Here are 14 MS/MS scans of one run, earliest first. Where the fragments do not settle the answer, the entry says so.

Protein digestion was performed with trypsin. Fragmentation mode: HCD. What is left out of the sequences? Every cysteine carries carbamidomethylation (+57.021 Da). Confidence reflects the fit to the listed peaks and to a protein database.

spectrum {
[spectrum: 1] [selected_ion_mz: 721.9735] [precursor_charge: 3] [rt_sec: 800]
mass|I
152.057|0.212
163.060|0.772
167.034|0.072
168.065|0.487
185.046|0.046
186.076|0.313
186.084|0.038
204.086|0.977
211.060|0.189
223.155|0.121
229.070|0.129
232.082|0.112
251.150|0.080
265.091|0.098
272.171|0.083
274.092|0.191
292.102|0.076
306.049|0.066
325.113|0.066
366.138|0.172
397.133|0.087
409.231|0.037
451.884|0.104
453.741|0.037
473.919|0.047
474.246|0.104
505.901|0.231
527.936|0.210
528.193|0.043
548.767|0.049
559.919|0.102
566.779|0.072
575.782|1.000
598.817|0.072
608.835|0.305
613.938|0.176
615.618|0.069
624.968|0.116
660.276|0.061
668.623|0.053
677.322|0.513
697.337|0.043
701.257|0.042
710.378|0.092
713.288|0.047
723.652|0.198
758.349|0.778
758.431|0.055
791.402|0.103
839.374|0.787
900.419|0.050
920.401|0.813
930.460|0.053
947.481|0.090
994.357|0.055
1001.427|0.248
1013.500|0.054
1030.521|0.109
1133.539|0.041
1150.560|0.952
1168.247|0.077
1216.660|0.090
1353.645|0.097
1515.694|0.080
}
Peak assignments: y2 +PR 272.171; y3 +H 409.231; y6 +NSS 697.337; b2 +HL 251.150; a2 223.155; oxonium HexNAc-2H2O 168.065; oxonium HexNAc-H2O 186.076; oxonium HexNAc 204.086; oxonium HexHexNAc 366.138; Y2^3 451.884; Y0^2 474.246; Y3^3 505.901; oxonium Hex2HexNAc 528.193; Y4^3 559.919; Y1^2 575.782; Y5^3 613.938; Y2^2 677.322; Y3^2 758.349; Y4^2 839.374; Y5^2 920.401; Y0 947.481; Y1 1150.560; Y2 1353.645; Y3 1515.694
Best match: HLNSSHPR plus an N-glycan near 1216 Da; its composition is open (prob. 0.90)

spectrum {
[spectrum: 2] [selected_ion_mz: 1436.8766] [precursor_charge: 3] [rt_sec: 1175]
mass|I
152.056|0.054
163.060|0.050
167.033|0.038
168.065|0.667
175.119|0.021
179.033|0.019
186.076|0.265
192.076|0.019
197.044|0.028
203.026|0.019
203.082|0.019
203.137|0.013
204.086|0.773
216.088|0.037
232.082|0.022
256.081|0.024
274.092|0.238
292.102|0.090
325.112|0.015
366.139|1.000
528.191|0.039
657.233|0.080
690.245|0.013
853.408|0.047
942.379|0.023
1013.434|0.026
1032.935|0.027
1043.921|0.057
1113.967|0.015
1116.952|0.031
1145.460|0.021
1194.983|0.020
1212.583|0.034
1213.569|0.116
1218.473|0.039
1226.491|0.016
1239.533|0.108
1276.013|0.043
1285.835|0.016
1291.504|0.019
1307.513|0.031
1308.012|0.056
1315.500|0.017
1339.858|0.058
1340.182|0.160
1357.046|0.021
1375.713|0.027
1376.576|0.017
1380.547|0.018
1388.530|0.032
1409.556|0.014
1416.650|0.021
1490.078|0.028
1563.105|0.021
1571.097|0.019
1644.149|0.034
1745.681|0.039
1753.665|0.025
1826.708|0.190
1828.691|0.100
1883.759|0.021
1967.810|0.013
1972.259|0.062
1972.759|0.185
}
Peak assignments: y1 +R 175.119; y7 853.408; y8 +C 1013.434; y10 +PE 1239.533; oxonium HexNAc-2H2O 168.065; oxonium HexNAc-H2O 186.076; oxonium HexNAc 204.086; oxonium NeuAc-H2O 274.092; oxonium NeuAc 292.102; oxonium HexHexNAc 366.139; oxonium Hex2HexNAc 528.191; oxonium HexHexNAcNeuAc 657.233; Y0^2 942.379; Y1^2 1043.921; Y1+Fuc^2 1116.952; Y2^2 1145.460; Y3^2 1226.491; Y4^2 1307.513; Y5^2 1388.530; Y0 1883.759; Y4^2 M+1 1308.012
Best match: GPN[Glycan:HexNAc5Hex6Fuc1NeuAc1]CSEPECPGNCHLR (prob. 0.90)
Theoretical neutral mass: 4307.6180 Da; Mass error: -2.3 ppm

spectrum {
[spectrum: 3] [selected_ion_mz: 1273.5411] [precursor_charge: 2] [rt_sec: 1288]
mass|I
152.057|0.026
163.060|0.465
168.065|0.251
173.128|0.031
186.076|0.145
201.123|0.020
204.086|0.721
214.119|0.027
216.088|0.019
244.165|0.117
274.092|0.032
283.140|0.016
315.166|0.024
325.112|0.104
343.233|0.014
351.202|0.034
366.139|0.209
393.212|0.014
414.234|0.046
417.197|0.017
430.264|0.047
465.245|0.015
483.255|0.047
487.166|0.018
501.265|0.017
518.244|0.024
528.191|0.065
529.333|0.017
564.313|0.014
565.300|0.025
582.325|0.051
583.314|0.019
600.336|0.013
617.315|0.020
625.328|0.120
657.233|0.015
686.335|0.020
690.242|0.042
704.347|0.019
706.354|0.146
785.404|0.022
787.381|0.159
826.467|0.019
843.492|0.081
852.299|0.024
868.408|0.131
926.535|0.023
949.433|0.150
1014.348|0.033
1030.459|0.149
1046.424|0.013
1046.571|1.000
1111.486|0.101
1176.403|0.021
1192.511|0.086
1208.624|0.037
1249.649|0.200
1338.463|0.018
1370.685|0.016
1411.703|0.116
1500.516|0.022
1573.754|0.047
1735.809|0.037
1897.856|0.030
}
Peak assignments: y2 +PK 244.165; y3 +V 343.233; y4 +S 430.264; y5 +V 529.333; b2 +TV 201.123; b3 +N 315.166; b4 +V 414.234; b5 +S 501.265; b6 +V 600.336; b5-H2O 483.255; b6-H2O 582.325; a2 173.128; oxonium HexNAc-2H2O 168.065; oxonium HexNAc-H2O 186.076; oxonium HexNAc 204.086; oxonium HexHexNAc 366.139; oxonium Hex2HexNAc 528.191; Y2^2 625.328; Y3^2 706.354; Y4^2 787.381; Y0 843.492; Y5^2 868.408; Y1 1046.571; Y2 1249.649; Y3 1411.703; Y4 1573.754; Y5 1735.809; internal VN 214.119
Best match: TVN[Glycan:HexNAc2Hex8]VSVPK (prob. 0.90)
Theoretical neutral mass: 2545.0675 Da; Mass error: +0.1 ppm

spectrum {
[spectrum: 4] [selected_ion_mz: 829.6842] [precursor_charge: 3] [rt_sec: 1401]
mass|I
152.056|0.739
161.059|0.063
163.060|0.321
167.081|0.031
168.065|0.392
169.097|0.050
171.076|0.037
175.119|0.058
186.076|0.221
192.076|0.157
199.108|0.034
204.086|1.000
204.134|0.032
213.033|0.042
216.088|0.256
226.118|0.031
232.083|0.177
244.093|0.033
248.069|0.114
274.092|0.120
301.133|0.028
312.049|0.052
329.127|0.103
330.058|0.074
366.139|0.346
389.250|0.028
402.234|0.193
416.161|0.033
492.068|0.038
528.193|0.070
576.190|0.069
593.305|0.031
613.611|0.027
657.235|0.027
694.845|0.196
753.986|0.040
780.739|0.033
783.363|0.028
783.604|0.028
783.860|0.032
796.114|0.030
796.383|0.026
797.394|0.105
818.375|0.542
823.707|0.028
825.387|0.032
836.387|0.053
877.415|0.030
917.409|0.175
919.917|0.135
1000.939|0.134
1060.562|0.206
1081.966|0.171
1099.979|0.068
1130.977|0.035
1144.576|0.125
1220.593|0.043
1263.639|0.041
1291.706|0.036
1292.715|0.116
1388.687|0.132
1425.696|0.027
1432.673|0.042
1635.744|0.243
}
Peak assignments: y1 +R 175.119; y3 +TI 389.250; y11^2 593.305; b2 +SC 248.069; b4 +PA 416.161; b5 +C 576.190; oxonium HexNAc-2H2O 168.065; oxonium HexNAc-H2O 186.076; oxonium HexNAc 204.086; oxonium HexHexNAc 366.139; oxonium Hex2HexNAc 528.193; Y2^3 613.611; Y1^2 818.375; Y2^2 919.917; Y3^2 1000.939; Y4^2 1081.966; Y0 1432.673; Y1 1635.744; internal PA 169.097; internal CPA 329.127
Best match: SCPACPGSNITIR plus an N-glycan near 1054 Da; its composition is open (prob. 0.90)

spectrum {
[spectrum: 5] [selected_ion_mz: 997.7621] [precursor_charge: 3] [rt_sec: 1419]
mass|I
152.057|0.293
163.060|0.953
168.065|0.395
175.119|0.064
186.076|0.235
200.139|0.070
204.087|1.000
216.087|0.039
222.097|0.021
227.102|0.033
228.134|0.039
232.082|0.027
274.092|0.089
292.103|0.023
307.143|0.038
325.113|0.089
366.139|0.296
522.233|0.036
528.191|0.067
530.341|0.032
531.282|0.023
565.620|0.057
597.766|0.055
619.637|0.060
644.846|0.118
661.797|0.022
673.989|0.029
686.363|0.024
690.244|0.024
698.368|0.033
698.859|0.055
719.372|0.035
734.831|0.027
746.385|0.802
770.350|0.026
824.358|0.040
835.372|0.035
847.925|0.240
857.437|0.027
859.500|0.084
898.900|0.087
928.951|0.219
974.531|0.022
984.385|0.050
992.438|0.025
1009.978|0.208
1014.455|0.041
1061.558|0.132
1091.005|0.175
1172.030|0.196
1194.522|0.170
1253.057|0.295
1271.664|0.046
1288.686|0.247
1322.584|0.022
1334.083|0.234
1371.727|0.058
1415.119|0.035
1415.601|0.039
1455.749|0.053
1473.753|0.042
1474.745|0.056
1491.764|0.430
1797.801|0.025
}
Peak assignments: y1 +R 175.119; y4 +NLK 530.341; y7 +ISE 859.500; y8 +D 974.531; y9 +S 1061.558; y9^2 531.282; b2 +NI 228.134; a2 200.139; oxonium HexNAc-2H2O 168.065; oxonium HexNAc-H2O 186.076; oxonium HexNAc 204.087; oxonium HexHexNAc 366.139; oxonium Hex2HexNAc 528.191; Y2^3 565.620; Y3^3 619.637; Y0^2 644.846; Y1^2 746.385; Y2^2 847.925; Y3^2 928.951; Y4^2 1009.978; Y5^2 1091.005; Y0 1288.686; Y1 1491.764
Best match: NISDISENLKR carrying about 1703 Da of N-glycan of unsettled composition (prob. 0.90)

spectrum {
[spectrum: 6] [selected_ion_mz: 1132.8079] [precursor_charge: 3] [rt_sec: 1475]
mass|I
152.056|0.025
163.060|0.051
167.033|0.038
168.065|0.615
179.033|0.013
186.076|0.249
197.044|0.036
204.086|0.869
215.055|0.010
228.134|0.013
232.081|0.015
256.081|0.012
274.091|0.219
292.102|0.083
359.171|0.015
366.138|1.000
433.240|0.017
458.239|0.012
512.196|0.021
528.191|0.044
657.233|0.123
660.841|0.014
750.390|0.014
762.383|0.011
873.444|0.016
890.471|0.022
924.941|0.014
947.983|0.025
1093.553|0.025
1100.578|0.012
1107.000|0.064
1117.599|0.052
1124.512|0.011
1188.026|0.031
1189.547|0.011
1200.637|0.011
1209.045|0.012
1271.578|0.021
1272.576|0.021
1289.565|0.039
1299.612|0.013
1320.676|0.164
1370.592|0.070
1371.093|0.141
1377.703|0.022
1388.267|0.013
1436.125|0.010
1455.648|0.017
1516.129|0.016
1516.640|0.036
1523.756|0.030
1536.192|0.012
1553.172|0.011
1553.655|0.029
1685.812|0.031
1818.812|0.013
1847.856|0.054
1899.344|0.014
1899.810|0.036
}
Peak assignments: y4 433.240; y8 890.471; b2 +VQ 228.134; y8-NH3 873.444; oxonium HexNAc-2H2O 168.065; oxonium HexNAc-H2O 186.076; oxonium HexNAc 204.086; oxonium NeuAc-H2O 274.091; oxonium NeuAc 292.102; oxonium HexHexNAc 366.138; oxonium Hex2HexNAc 528.191; oxonium HexHexNAcNeuAc 657.233; Y1^2 660.841; Y2^2 762.383; Y0 1117.599; Y1 1320.676; Y2 1523.756; Y3 1685.812; Y4 1847.856; internal PFN 359.171; internal PFNV 458.239
Best match: VQPFNVTQGK with an N-glycan of about 2279 Da, composition not settled (prob. 0.90)

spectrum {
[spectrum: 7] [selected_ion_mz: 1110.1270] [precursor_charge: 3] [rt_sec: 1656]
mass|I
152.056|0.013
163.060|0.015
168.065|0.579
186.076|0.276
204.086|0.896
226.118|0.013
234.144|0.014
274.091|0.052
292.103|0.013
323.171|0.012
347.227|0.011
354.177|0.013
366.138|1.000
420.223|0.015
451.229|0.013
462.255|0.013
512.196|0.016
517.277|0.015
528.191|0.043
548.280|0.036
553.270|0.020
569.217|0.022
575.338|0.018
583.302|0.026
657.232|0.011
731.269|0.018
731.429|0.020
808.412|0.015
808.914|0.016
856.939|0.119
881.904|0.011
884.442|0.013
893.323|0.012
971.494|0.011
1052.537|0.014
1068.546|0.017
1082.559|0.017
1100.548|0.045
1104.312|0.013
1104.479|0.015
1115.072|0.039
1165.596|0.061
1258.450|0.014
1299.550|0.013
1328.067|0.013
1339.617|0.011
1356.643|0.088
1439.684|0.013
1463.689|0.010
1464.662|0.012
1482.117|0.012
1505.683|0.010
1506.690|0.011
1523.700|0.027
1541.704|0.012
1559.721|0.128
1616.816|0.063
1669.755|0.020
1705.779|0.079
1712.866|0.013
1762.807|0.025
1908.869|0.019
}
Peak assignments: y2 +SK 234.144; y3 +I 347.227; y4 +D 462.255; y5 +L 575.338; y7 +GV 731.429; y10 +TSY 1082.559; oxonium HexNAc-2H2O 168.065; oxonium HexNAc-H2O 186.076; oxonium HexNAc 204.086; oxonium HexHexNAc 366.138; oxonium HexHexNAcFuc 512.196; oxonium Hex2HexNAc 528.191; Y2^2 881.904; Y0 1356.643; Y1 1559.721; Y1+Fuc 1705.779; Y2 1762.807; Y2+Fuc 1908.869
Best match: NCTSYGVLDISK carrying about 1972 Da of N-glycan of unsettled composition (prob. 0.90)

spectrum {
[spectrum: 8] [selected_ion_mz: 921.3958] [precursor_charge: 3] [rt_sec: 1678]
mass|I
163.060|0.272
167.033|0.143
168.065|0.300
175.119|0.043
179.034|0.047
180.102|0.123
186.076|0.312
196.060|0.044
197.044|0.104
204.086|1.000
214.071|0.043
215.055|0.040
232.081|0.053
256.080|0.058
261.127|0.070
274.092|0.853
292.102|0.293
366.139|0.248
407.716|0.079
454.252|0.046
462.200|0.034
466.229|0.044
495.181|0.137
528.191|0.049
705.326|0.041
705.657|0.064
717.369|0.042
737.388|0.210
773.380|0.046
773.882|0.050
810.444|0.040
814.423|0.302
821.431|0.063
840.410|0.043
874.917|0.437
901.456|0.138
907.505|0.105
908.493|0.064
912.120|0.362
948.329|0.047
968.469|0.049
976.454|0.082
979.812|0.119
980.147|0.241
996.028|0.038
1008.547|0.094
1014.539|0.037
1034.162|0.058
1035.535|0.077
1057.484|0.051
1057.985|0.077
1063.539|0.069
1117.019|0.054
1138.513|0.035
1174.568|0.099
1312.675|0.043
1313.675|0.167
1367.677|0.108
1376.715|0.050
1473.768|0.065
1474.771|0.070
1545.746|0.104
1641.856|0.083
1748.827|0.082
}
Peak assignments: y1 +R 175.119; y6 717.369; y7 +P 814.423; y7^2 407.716; y8 +S 901.456; y9 +L 1014.539; y10 +C 1174.568; oxonium HexNAc-2H2O 168.065; oxonium HexNAc-H2O 186.076; oxonium HexNAc 204.086; oxonium HexHexNAc 366.139; oxonium Hex2HexNAc 528.191; Y3^3 705.326; Y0^2 773.380; Y1^2 874.917; Y2^2 976.454; Y3^2 1057.484; Y4^2 1138.513; Y0 1545.746; Y1 1748.827; Y3^3 M+1 705.657; Y0^2 M+1 773.882; Y3^2 M+1 1057.985
Best match: NGTVCLSPPCTLAR carrying about 1216 Da of N-glycan of unsettled composition (prob. 0.90)

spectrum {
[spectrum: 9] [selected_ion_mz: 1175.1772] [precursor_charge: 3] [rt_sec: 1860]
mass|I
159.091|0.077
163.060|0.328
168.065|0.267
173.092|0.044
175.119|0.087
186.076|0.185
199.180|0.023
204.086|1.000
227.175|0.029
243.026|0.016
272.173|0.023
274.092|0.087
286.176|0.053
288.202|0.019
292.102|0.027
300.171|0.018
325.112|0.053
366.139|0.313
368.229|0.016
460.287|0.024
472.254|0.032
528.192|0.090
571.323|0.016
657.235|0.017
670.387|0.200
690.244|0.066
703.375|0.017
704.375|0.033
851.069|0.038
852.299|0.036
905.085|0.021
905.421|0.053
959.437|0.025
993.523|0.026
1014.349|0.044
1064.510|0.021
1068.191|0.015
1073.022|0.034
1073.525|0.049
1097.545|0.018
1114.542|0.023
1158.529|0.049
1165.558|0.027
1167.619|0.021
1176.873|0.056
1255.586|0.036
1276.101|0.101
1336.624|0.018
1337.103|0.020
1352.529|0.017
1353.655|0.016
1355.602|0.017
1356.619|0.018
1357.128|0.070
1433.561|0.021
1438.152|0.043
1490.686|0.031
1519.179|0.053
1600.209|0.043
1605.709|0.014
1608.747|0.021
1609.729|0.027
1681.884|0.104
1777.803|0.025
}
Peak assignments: y1 +R 175.119; y2 +L 288.202; b2 +TA 173.092; b3 +L 286.176; b4 +W 472.254; b5 +V 571.323; b12 1355.602; oxonium HexNAc-2H2O 168.065; oxonium HexNAc-H2O 186.076; oxonium HexNAc 204.086; oxonium HexHexNAc 366.139; oxonium Hex2HexNAc 528.192; Y2^3 851.069; Y3^3 905.085; Y0^2 1073.022; Y2^2 1276.101; Y3^2 1357.128; Y4^2 1438.152; Y5^2 1519.179; internal LW-CO 272.173; internal LW 300.171; Imm-W 159.091; Y3^3 M+1 905.421; Y0^2 M+1 1073.525
Best match: TALWVATDHNMDNTSTVLR, glycosylated (about 1378 Da of glycan, composition uncertain) (prob. 0.90)

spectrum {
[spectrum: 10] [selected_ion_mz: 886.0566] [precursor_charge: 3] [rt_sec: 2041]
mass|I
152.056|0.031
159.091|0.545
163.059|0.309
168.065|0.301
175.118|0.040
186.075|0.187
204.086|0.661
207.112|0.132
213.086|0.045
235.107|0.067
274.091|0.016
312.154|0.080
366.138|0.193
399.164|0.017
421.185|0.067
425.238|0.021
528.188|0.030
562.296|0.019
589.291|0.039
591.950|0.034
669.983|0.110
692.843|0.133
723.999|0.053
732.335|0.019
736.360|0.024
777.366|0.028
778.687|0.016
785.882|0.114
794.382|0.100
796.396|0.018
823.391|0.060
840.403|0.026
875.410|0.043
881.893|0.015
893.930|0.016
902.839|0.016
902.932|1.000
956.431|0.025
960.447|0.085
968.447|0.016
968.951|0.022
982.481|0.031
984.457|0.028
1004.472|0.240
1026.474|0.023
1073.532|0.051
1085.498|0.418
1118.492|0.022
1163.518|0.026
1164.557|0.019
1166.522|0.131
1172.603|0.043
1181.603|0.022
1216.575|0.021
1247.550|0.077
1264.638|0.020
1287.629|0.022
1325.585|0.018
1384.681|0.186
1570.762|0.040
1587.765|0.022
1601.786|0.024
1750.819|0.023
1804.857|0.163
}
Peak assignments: y1 +R 175.118; y10 1181.603; b2 +AY 235.107; b3 +W 421.185; b6 +PDV 732.335; b8 +IH 982.481; b10 +SF 1216.575; a2 207.112; oxonium HexNAc-2H2O 168.065; oxonium HexNAc-H2O 186.075; oxonium HexNAc 204.086; oxonium HexHexNAc 366.138; oxonium Hex2HexNAc 528.188; Y2^3 669.983; Y3^3 723.999; Y1^2 902.932; Y2^2 1004.472; Y3^2 1085.498; Y4^2 1166.522; Y5^2 1247.550; Y0 1601.786; Y1 1804.857; internal PD 213.086; internal PDV 312.154; internal WPD 399.164; internal PDVI 425.238; internal PDVIH 562.296; Imm-W 159.091
Best match: AYWPDVIHSFPN[Glycan:HexNAc2Hex4]R (prob. 0.90)
Theoretical neutral mass: 2655.1487 Da; Mass error: -0.3 ppm

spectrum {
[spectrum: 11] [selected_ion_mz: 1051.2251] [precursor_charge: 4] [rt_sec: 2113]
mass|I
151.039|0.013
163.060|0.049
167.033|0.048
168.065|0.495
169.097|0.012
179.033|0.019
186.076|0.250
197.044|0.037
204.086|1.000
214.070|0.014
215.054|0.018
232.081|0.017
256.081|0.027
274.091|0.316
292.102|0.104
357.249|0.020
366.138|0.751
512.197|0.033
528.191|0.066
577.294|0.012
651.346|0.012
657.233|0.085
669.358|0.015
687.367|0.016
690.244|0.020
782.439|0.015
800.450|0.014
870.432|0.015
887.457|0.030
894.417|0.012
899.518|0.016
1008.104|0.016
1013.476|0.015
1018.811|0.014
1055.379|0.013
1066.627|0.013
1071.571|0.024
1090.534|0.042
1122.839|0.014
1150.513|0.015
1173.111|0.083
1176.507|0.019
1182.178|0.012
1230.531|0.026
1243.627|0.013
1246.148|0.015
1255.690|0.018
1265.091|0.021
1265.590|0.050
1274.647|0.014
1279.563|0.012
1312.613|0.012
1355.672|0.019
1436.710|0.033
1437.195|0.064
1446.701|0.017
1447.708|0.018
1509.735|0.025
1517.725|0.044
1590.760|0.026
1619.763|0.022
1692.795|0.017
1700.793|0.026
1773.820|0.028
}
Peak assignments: y6 577.294; y9 +PVN 887.457; y13 1243.627; b7 687.367; b8 +I 800.450; b9 +V 899.518; b11 +GD 1071.571; b13 +LA 1255.690; y9-NH3 870.432; b7-H2O 669.358; b8-H2O 782.439; oxonium HexNAc-2H2O 168.065; oxonium HexNAc-H2O 186.076; oxonium HexNAc 204.086; oxonium NeuAc-H2O 274.091; oxonium NeuAc 292.102; oxonium HexHexNAc 366.138; oxonium HexHexNAcFuc 512.197; oxonium Hex2HexNAc 528.191; oxonium HexHexNAcNeuAc 657.233; Y1^2 1173.111; Y1+Fuc^2 1246.148; Y2^2 1274.647; Y3^2 1355.672; Y4^2 1436.710; Y5^2 1517.725; internal AP 169.097
Best match: SLTQGSLIVGDLAPVN[Glycan:HexNAc4Hex5Fuc1NeuAc1]GTSQGK (prob. 0.90)
Theoretical neutral mass: 4200.8677 Da; Mass error: +0.8 ppm

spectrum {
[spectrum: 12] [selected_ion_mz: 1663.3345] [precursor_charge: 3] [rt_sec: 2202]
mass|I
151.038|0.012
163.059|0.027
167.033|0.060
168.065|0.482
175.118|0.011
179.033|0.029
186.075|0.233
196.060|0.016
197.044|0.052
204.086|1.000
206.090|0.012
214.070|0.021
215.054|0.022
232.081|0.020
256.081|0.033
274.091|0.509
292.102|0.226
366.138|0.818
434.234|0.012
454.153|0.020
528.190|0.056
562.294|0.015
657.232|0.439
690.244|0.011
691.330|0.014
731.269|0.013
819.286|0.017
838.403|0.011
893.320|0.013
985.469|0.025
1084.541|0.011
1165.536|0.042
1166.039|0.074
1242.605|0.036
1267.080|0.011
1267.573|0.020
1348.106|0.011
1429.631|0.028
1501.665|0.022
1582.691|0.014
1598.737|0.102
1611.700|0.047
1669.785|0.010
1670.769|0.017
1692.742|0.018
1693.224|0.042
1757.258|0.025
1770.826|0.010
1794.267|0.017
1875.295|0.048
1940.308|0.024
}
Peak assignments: y1 +R 175.118; y4 +GTT 434.234; y5 +Q 562.294; y6 +E 691.330; y7 +F 838.403; y8 +F 985.469; y9 +V 1084.541; y11 +SA 1242.605; y15 1598.737; y16 +A 1669.785; y17 +T 1770.826; oxonium HexNAc-2H2O 168.065; oxonium HexNAc-H2O 186.075; oxonium HexNAc 204.086; oxonium NeuAc-H2O 274.091; oxonium NeuAc 292.102; oxonium HexHexNAc 366.138; oxonium Hex2HexNAc 528.190; oxonium HexHexNAcNeuAc 657.232; Y1^2 1165.536; Y2^2 1267.080; Y3^2 1348.106; Y1^2 M+1 1166.039; Y2^2 M+1 1267.573
Best match: EN[Glycan:HexNAc5Hex6NeuAc3]LTAPGSDSAVFFEQGTTR (prob. 0.90)
Theoretical neutral mass: 4986.9917 Da; Mass error: -2.0 ppm

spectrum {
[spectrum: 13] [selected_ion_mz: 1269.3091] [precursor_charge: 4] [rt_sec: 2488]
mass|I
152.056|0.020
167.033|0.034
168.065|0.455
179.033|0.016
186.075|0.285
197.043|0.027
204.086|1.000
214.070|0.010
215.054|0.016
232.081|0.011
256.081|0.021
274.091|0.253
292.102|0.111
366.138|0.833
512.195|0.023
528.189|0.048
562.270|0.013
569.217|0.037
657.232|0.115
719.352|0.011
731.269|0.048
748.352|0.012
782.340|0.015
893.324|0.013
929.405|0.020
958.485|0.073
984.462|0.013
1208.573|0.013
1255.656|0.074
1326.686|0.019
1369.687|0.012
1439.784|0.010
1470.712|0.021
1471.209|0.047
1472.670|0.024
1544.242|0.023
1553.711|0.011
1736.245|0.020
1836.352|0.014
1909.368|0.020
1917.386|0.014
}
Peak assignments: nothing assigned
Best match: no confident match

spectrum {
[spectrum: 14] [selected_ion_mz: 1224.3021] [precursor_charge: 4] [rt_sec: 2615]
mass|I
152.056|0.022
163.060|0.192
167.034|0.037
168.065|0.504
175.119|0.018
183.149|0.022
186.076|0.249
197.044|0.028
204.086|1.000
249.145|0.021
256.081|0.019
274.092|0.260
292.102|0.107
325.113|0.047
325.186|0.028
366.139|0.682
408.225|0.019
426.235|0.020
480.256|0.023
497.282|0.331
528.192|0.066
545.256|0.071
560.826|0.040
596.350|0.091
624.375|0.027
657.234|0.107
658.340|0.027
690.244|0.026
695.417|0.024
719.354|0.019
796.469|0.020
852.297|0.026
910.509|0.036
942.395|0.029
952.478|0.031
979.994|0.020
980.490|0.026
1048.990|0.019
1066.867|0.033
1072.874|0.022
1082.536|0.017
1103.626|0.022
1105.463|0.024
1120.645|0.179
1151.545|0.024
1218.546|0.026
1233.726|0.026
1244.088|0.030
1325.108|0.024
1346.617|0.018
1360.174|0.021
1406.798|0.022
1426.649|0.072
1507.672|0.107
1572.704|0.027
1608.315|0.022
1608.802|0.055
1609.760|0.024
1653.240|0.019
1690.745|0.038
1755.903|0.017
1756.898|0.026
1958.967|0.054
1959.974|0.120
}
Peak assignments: nothing assigned
Best match: none found